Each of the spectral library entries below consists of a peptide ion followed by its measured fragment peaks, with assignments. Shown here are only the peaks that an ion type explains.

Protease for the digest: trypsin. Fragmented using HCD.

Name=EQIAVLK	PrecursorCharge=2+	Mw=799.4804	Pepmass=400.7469
# Peak m/z;Int.;assignment
72.081;15;imm(V)
84.045;35;imm(E-H2O)
84.081;10;imm(K-NH3)
86.097;100;imm(L/I)
102.055;16;a1
129.102;22;y1-H2O
130.086;14;y1-NH3
143.117;5;internal-AV-CO
147.112;37;y1
157.133;4;internal-IA-CO
171.112;8;internal-AV
185.128;12;internal-IA
185.164;5;internal-VL-CO
213.159;3;internal-VL
240.097;24;b2-H2O
242.185;5;y2-H2O
258.107;4;b2
260.196;37;y2
284.195;13;internal-IAV
353.180;10;b3-H2O
359.263;9;y3
430.300;20;y4
543.384;8;y5
END
How sure: 99%

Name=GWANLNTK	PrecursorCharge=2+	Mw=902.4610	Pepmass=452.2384
# Peak m/z;Int.;assignment
84.081;8;imm(K-NH3)
86.097;14;imm(L/I)
129.102;13;y1-H2O
130.086;5;y1-NH3
147.113;11;y1
159.092;20;imm(W)
186.088;29;internal-AN
200.139;7;internal-NL-CO
216.114;100;a2
226.098;4;b2-H2O
228.134;13;internal-NL
230.150;6;y2-H2O
244.108;53;b2
248.161;21;y2
299.172;10;internal-ANL
344.193;4;y3-H2O
345.177;12;y3-NH3
362.203;23;y3
475.288;13;y4
525.248;5;b5-NH3
589.330;9;y5
643.343;5;y6-NH3
660.367;34;y6
END
How sure: 99%

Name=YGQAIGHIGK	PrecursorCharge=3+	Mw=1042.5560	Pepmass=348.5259
# Peak m/z;Int.;assignment
84.045;9;imm(Q-NH3)
84.081;11;imm(K-NH3)
86.097;27;imm(L/I)
101.071;6;imm(Q)
110.072;16;imm(H)
129.102;6;y1-H2O
130.086;4;y1-NH3
136.076;100;imm(Y)
147.113;4;y1
167.093;6;internal-GH-CO
186.087;15;internal-GQ
186.123;2;y2-H2O
193.097;3;a2
195.088;15;internal-GH
204.134;9;y2
221.092;2;b2
223.155;3;internal-HI-CO
251.150;2;internal-HI
257.124;4;internal-GQA
308.171;12;internal-IGH
317.218;6;y3
379.209;4;internal-AIGH
454.277;2;y4
511.299;6;y5
695.420;2;y7
END
How sure: 99%